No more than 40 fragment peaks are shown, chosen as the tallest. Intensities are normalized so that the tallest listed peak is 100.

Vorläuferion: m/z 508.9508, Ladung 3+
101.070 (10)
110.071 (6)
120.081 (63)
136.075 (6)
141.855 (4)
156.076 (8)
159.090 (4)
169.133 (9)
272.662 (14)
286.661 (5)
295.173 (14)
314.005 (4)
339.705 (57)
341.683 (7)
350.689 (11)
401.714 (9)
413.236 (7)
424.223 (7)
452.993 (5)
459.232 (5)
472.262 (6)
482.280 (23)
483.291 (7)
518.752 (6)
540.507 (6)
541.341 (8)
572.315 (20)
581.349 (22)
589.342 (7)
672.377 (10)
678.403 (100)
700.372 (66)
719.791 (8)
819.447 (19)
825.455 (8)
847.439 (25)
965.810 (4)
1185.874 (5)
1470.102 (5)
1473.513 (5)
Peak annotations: Imm-Q 101.070 | Imm-H 110.071 | Imm-F 120.081 | y1 156.076 | b6^2+ 286.661 | y6^2+ 339.705 | b7-18^2+ 341.683 | b7^2+ 350.689 | y7^2+ 413.236 | b8^2+ 424.223 | b5 459.232 | y4 482.280 | b6 572.315 | y5 581.349 | a7 672.377 | y6 678.403 | b7 700.372 | a8 819.447 | b8 847.439
Ranked matches:
  SSRAGLQFPVGRIH - probable, 90%
Modified residues: none
Theoretical neutral mass: 1523.8321 Da
Error: -1.0 ppm
Matched intensity: 77%
Measured neutral mass: 1523.831 Da
Order not fixed by the main ion series: S1-G5, G11-I13

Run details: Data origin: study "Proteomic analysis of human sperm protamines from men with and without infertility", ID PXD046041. The sample derives from Homo sapiens. Sample details: material: sperm; extract: acid-extracted protamines, gel bands of protamine 1 and 2. Digestion was done with chymotrypsin. Note that the instrument was Orbitrap Fusion Lumos.